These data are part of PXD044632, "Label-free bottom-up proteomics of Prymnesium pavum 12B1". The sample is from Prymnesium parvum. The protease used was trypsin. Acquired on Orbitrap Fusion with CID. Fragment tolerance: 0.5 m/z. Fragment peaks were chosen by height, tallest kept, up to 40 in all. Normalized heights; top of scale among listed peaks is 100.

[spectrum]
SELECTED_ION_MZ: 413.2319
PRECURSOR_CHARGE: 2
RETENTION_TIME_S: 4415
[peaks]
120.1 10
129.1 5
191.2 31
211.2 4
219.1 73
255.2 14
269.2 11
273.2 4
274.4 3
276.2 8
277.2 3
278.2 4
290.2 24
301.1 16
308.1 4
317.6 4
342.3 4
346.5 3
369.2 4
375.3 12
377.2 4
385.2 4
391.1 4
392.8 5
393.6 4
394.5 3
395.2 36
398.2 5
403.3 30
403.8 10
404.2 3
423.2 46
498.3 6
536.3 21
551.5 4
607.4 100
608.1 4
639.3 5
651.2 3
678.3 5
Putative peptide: FAALFTR (secure)
Modifications: none; Formula: C40H60N10O9; Calculated monoisotopic mass: 824.4545 Da; Explained intensity: 64%; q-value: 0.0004; Precursor neutral mass: 824.449 Da; Order not shown by the fragments: F1-A2, T6-R7
Peak identities: 607.4 y5; 219.1 b2; 423.2 y3; 191.2 a2; 403.3 b4; 290.2 b3; 536.3 y4; 375.3 a4; 276.2 y2; 385.2 b4-H2O